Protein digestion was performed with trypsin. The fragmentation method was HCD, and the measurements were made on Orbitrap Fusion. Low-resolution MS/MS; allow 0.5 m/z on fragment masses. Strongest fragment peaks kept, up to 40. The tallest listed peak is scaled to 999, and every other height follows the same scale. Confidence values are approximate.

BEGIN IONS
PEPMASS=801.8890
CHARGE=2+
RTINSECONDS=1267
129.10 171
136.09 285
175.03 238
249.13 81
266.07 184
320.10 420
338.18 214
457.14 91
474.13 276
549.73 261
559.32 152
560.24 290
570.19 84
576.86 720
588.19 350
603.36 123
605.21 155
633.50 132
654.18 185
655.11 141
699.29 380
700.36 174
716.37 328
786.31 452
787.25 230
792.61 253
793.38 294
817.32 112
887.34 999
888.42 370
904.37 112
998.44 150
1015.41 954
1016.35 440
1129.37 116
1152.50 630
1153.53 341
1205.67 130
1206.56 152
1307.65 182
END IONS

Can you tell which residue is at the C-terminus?
Arginine, R.

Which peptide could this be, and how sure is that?
SSYLHQTSPQPAMR
Certainty: confident

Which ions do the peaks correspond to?
136.09 -> immonium Y, 175.03 -> b2 or y1, 320.10 -> b3-H2O, 338.18 -> b3, 457.14 -> y4-NH3, 474.13 -> y4, 560.24 -> a5, 570.19 -> b5-H2O, 576.86 -> y10++, 588.19 -> b5, 633.50 -> y11++, 699.29 -> y6, 700.36 -> y6 isotope, 716.37 -> b6, 786.31 -> y7, 787.25 -> y7 isotope, 792.61 -> precursor-H2O++, 817.32 -> b7, 887.34 -> y8, 888.42 -> y8 isotope, 904.37 -> b8, 998.44 -> y9-NH3, 1015.41 -> y9, 1016.35 -> y9 isotope, 1129.37 -> b10, 1152.50 -> y10, 1153.53 -> y10 isotope

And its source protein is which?
Serine/threonine-protein kinase PAK 5 (Pak5, Q8C015), residues 270 to 283.